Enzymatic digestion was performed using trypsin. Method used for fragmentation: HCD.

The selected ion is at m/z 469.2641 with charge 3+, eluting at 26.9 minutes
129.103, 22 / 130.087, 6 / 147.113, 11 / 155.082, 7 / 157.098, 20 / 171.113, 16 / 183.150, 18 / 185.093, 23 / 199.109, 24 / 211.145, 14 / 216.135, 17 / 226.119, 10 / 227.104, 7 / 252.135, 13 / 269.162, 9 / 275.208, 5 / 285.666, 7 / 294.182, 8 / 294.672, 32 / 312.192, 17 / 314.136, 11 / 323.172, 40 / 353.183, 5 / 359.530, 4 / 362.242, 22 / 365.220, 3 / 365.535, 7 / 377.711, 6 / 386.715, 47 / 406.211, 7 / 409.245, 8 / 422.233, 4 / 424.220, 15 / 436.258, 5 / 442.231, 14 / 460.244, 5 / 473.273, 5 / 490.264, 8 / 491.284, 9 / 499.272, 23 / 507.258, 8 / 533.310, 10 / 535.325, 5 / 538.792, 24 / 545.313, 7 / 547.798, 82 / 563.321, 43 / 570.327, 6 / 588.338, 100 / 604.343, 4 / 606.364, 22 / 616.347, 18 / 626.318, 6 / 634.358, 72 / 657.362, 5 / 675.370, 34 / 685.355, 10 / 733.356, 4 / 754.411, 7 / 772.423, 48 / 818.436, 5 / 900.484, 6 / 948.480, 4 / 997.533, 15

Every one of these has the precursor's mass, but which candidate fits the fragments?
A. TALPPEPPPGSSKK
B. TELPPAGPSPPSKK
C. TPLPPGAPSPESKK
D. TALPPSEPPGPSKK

Option: C; peptide: TPLPPGAPSPESKK.

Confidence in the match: almost certain, 99%
Peak assignments: y1 (147.11), y2 (275.21), y3 (362.24), y4 (491.28), y5 (588.34), y5^2+ (294.67), y6 (675.37), y7 (772.42), y7^2+ (386.72), y8^2+ (422.23), y9 (900.48), y10 (997.53), y10^2+ (499.27), y11^2+ (547.80), y11^3+ (365.54), y12^2+ (604.34), b2 (199.11), b3 (312.19), b4 (409.25), b6 (563.32), b7 (634.36), b9 (818.44), y1-H2O (129.10), y1-NH3 (130.09), y4-H2O (473.27), y5-H2O (570.33), y5-H2O^2+ (285.67), y6-H2O (657.36), y7-H2O (754.41), y7-H2O^2+ (377.71), y9-NH3^2+ (442.23), y10-H2O^2+ (490.26), y11-H2O^2+ (538.79), b3-H2O (294.18), b6-H2O (545.31), b7-H2O (616.35), a2 (171.11), a6 (535.33), a7 (606.36), internal PG (155.08), internal PS-CO (157.10), internal PL-CO (183.15), internal PS (185.09), internal PL (211.15), internal SK (216.14), internal PGA (226.12), internal PE (227.10), internal PPG (252.14), internal SPE (314.14), internal PPGA (323.17), internal APSP (353.18), internal LPPG (365.22), internal PPGAPS (507.26), internal PLPPGA (533.31), internal PSPESK (626.32)